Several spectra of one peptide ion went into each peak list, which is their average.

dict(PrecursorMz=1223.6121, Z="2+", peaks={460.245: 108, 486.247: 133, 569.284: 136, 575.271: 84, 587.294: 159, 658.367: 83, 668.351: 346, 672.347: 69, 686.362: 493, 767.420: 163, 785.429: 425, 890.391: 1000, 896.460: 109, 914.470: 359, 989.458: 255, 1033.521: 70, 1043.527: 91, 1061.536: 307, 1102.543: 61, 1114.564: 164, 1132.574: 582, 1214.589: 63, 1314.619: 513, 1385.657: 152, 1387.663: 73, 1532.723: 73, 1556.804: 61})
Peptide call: LGSEVTVVEFAPDIVPSMDGEVR (99%)
Calculated mass: 2445.2097 Da
Share of listed intensity explained: 97%
Order taken from the database: L1-V5, P12-D13, P16-M18, G20-R23
Peak identities:
y4: 460.245
b5: 486.247
b6-H2O: 569.284
y5: 575.271
b6: 587.294
a7: 658.367
b7-H2O: 668.351
b7: 686.362
b8-H2O: 767.420
b8: 785.429
y8: 890.391
b9-H2O: 896.460
b9: 914.470
y9: 989.458
b10-H2O: 1043.527
b10: 1061.536
y10: 1102.543
b11-H2O: 1114.564
b11: 1132.574
parent-H2O(2+): 1214.589
y12: 1314.619
y13: 1385.657
y14: 1532.723
b15: 1556.804

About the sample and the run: Taxonomy: Zea mays. Peptides were fragmented with CID.